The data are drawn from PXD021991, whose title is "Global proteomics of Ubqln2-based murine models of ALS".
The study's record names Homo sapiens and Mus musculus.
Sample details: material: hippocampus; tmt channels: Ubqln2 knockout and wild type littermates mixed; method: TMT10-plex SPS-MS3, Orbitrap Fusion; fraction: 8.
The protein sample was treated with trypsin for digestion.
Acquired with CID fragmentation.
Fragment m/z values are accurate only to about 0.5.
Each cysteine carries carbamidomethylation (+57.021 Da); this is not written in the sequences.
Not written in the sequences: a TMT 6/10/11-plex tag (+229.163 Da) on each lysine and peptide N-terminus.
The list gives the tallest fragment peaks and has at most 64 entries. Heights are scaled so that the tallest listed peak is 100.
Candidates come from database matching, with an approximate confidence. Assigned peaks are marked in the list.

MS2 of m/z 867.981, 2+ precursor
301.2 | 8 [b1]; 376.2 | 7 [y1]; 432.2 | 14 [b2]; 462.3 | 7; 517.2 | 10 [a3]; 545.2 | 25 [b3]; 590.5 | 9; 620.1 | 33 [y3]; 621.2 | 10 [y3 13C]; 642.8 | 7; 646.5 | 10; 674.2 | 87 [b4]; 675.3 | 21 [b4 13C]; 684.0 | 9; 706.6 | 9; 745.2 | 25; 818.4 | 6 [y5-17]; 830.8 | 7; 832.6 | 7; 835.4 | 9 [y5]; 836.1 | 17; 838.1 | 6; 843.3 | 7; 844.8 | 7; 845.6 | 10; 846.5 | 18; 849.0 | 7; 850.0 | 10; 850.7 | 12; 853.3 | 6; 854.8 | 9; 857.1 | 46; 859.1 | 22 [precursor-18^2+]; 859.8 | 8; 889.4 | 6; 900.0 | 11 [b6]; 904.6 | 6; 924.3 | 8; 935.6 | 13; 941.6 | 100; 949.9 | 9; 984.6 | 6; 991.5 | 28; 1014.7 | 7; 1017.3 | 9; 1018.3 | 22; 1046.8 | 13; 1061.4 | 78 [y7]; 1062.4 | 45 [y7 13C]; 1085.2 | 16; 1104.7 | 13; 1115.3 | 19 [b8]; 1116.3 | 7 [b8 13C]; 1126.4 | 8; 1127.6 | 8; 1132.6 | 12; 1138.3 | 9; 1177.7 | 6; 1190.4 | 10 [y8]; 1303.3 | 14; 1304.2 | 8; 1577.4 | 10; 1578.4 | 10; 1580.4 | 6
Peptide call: AMLEPENTPFK 99%
Mods: only the fixed ones; Matched intensity: 41%; Order not shown by the fragments: P5-E6, N7-T8, P9-F10